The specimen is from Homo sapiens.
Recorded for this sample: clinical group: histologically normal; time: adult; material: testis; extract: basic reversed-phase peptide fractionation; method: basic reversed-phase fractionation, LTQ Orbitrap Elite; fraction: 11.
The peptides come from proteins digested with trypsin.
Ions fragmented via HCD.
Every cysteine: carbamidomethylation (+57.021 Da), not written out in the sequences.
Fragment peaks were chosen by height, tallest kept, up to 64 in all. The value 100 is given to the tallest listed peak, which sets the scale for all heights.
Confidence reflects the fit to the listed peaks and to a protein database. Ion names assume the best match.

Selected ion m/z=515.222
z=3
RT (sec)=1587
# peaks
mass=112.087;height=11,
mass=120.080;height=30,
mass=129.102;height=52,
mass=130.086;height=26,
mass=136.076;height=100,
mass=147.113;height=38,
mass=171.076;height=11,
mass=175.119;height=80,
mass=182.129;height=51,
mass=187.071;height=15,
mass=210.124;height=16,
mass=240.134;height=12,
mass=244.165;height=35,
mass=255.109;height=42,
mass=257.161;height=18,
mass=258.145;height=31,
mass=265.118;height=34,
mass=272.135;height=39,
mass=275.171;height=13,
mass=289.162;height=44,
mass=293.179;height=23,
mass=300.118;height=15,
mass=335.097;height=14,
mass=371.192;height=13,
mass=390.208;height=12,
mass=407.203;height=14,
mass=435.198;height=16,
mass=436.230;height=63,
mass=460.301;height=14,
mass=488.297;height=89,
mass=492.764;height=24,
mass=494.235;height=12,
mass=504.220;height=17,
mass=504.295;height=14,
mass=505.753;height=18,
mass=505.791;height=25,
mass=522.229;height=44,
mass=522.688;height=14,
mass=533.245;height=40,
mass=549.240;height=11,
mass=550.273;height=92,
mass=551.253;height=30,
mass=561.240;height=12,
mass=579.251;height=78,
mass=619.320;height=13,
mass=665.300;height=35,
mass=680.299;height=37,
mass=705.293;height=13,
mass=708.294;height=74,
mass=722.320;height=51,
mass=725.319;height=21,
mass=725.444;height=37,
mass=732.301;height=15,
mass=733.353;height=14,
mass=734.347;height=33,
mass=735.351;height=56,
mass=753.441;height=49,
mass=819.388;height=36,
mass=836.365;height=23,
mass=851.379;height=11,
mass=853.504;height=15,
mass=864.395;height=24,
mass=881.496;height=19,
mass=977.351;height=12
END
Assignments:
175.119	y1
289.162	y2
436.230	y3
550.273	y4
665.300	y5
722.320	y6
836.365	y7
272.135	b2
435.198	b3
522.229	b4
579.251	b5
708.294	b6
533.245	y4-17
705.293	y6-17
255.109	b2-17
504.220	b4-18
561.240	b5-18
977.351	b9-17
407.203	a3
494.235	a4
551.253	a5
680.299	a6
187.071	int. GE
112.087	immonium R-17
120.080	immonium F
136.076	immonium Y
Top candidate: DRYSGENGDNFNR
Confidence: high, 99%
Elemental formula: C62H90N22O25 | Matched intensity: 51% | Protein: Probable ATP-dependent RNA helicase DDX4 (DDX4, Q9NQI0) | Protein positions: 24-36 | Taxon: Homo sapiens | Measured neutral mass: 1542.644 Da | Stretches of unproven order: D1-R2